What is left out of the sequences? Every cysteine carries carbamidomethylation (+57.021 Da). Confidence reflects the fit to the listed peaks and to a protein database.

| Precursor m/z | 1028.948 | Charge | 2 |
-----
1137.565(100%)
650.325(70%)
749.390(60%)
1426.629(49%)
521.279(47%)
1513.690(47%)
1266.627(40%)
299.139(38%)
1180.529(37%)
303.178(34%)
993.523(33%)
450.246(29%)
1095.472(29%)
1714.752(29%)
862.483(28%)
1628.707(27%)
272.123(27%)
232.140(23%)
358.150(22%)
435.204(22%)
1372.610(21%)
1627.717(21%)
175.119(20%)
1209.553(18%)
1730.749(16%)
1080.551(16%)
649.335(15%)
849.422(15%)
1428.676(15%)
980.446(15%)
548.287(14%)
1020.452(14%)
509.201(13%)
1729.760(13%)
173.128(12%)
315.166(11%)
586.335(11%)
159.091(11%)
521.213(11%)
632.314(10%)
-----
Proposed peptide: VGDASNSCEGSMIVEAFAGR
Confidence in the match: 90%
PTMs: only the fixed ones
Formula: C83H133N25O32S2
Bonds covered: 17 of 19
Residues whose order the peaks leave open: V1-D3
Fragment assignments: 1137.565 (y11); 650.325 (y6); 749.390 (y7); 1426.629 (y13); 521.279 (y5); 1513.690 (y14); 1266.627 (y12); 303.178 (y3); 993.523 (y9); 450.246 (y4); 1714.752 (y16); 862.483 (y8); 1628.707 (y15 isotope); 272.123 (b3); 232.140 (y2); 1627.717 (y15); 175.119 (y1); 1080.551 (y10); 1020.452 (precursor-NH3^2); 632.314 (y6-H2O)

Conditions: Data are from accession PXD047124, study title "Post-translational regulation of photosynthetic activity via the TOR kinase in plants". Sample species: Nicotiana benthamiana. Conditions of this sample: material: leaf. Protease used: trypsin. MS instrument: Q Exactive | fragmentation: HCD.